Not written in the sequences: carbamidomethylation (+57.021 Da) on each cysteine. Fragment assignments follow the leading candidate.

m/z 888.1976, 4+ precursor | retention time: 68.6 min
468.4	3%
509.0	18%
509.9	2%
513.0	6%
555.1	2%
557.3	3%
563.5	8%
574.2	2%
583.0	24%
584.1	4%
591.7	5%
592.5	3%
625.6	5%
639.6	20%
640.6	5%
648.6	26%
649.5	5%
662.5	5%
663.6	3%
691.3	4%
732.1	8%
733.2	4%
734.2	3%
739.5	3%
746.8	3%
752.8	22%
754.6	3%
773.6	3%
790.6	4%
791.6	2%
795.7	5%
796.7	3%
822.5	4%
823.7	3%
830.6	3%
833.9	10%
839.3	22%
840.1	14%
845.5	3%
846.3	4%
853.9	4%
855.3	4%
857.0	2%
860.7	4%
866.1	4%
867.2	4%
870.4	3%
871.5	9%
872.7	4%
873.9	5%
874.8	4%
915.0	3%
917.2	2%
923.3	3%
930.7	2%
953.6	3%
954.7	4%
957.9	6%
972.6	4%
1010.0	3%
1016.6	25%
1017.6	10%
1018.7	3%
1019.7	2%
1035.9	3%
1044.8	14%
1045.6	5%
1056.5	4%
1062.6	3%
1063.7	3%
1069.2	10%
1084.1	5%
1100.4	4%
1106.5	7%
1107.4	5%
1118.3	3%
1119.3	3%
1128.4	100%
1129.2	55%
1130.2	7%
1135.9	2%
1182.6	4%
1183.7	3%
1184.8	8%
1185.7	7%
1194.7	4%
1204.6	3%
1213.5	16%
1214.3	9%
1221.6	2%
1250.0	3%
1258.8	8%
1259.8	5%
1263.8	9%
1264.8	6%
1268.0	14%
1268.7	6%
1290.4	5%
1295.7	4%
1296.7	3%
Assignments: no assignments
Peptide matches: no reliable match

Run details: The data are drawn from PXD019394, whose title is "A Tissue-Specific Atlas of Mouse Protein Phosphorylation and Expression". The biological material was derived from Mus musculus. The sample: run type: fraction series; material: brain; extract: whole proteome, in-gel tryptic digest; fraction: 4. The digest was prepared with trypsin. The peptide ions were fragmented by CID; the mass spectrometer was LTQ Orbitrap. Expect fragment mass errors of up to 0.5 m/z.